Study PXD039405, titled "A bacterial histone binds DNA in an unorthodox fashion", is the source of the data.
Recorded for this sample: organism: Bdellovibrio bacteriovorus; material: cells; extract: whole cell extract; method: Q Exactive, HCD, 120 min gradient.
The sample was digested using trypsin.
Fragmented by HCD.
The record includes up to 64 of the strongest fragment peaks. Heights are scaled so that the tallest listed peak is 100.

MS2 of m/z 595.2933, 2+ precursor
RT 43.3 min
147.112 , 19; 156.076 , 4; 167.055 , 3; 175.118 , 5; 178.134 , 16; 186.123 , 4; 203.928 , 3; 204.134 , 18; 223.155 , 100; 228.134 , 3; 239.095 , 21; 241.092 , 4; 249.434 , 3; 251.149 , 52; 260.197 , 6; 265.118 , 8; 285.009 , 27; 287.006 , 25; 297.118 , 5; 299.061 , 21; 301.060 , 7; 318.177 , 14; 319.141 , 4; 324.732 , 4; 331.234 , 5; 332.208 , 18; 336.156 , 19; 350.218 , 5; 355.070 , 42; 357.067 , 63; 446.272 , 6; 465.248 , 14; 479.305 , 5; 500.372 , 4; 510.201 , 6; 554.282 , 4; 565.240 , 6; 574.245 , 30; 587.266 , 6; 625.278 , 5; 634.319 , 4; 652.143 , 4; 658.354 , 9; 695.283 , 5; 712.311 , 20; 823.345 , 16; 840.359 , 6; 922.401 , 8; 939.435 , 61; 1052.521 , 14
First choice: HIVQSC(+57.02)FNGK
Probability: 99%
Other contenders: none
PTMs: carbamidomethylation on C6; Molecular formula: C51H80N16O15S; Error: +0.9 ppm; Intensity explained: 51%; Residues whose order the peaks leave open: none
Peak assignments: a2 (223.155); y8 (939.435); b2 (251.149); y6 (712.311); y1 (147.112); y2 (204.134); b3-H2O (332.208); y7-NH3 (823.345); y9 (1052.521); y3 (318.177); y4 (465.248); y8-NH3 (922.401); y7 (840.359); y6-NH3 (695.283); b3 (350.218); y5 (625.278); internal-FNG (319.141); y2-H2O (186.123); internal-VQ (228.134)